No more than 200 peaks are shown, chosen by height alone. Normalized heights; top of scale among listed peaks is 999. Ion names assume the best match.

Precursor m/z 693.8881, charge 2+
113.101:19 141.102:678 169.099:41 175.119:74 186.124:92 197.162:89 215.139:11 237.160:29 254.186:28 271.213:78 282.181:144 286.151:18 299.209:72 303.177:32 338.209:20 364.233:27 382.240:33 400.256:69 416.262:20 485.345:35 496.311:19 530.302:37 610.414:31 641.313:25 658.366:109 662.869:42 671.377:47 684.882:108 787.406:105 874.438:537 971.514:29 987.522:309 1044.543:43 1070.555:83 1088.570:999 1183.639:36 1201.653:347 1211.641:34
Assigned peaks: y1 175.119, b1 186.124, internal LT 215.139, a2 271.213, b2-NH3 282.181, y2-NH3 286.151, b2 299.209, y2 303.177, b3 400.256, y3 416.262, b4-NH3 496.311, y4 530.302, y5 658.366, parent-H2O++ 684.882, y6 787.406, y7 874.438, b8 971.514, y8 987.522, y9-H2O 1070.555, y9 1088.570, y10-H2O 1183.639, y10 1201.653
Putative peptide: [+57.0215]-KLTISEQNIQR (confidence 50%) or K[+57.0215]LTISEQNIQR (confidence 40%)
Species: Homo sapiens; Measured neutral mass: 1385.762 Da

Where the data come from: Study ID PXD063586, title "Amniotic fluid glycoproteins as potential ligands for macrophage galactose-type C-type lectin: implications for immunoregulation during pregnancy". Material from Homo sapiens was analysed. The sample: material: amniotic fluid. The peptides result from digestion with trypsin. The instrument in this experiment was Orbitrap Exploris 480.